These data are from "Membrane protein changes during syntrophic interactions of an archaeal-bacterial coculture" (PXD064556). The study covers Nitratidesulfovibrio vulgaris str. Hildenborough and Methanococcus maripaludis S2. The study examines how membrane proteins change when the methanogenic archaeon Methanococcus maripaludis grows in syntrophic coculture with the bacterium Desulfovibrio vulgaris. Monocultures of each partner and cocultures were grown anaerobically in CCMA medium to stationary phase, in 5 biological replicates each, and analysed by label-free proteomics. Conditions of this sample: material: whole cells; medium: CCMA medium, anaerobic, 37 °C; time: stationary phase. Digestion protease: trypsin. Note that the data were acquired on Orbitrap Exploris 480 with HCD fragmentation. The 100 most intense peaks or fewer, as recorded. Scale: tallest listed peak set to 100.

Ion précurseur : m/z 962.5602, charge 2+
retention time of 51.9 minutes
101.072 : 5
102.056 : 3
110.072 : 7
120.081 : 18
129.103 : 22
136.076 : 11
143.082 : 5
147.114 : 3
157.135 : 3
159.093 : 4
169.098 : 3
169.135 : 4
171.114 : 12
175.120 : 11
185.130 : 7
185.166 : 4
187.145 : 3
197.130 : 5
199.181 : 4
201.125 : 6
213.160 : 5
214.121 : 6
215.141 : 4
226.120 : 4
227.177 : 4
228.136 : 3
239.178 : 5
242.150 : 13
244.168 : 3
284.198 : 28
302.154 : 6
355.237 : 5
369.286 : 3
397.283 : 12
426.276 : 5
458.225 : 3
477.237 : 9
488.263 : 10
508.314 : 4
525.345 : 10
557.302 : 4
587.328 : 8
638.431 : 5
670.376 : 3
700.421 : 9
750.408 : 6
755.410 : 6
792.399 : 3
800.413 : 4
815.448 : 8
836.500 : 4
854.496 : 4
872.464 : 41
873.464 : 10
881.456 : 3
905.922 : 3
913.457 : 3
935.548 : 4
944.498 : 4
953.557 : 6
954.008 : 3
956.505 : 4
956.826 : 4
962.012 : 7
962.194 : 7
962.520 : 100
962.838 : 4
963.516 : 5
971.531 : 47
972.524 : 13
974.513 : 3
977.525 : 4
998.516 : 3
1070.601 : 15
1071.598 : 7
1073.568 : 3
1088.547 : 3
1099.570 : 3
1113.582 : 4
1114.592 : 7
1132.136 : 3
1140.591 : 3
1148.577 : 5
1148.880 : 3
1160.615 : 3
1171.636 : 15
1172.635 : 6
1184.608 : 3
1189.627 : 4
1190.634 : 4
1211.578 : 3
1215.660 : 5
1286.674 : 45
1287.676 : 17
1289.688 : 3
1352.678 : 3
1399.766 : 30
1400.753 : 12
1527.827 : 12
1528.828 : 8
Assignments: 101.072 (immonium Q), 143.082 (int AA), 157.135 (int AL-CO), 171.114 (b2), 175.120 (y1), 185.130 (int AL), 185.166 (int IV-CO), 199.181 (int LL-CO), 201.125 (int TV), 213.160 (int IV), 227.177 (int LL), 242.150 (int LQ), 284.198 (b3), 355.237 (int LLQ), 369.286 (a4), 397.283 (b4), 426.276 (int ALLQ), 458.225 (int QIDT), 488.263 (y5), 508.314 (b5-NH3), 525.345 (b5), 587.328 (y6), 638.431 (b6), 700.421 (y7), 755.410 (y15-H2O^2), 815.448 (y8), 836.500 (b8-H2O), 854.496 (b8), 872.464 (y9), 873.464 (y9 13C), 935.548 (b9-H2O), 953.557 (b9), 971.531 (y10), 1070.601 (y11), 1071.598 (y11 13C), 1171.636 (y12), 1172.635 (y12 13C), 1286.674 (y13), 1287.676 (y13 13C), 1399.766 (y14), 1527.827 (y15), 1528.828 (y15 13C)
Candidates, best first:
1. VALLQIDTVVGDIVGNAAR - 0.90
Elemental formula: C84H146N24O27; Calculated mass: 1923.0789 Da; Mass error: +14.0 ppm; Intensity explained: 54%; Cleavages seen: 14 of 18; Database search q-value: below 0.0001; Protein: Glutamine-dependent NAD(+) synthetase (nadE, Q72BM5); Protein positions: 3-21; Taxon: Nitratidesulfovibrio vulgaris; Observed mass: 1923.106 Da; Residues the ladder does not order: V1-A2, G15-A18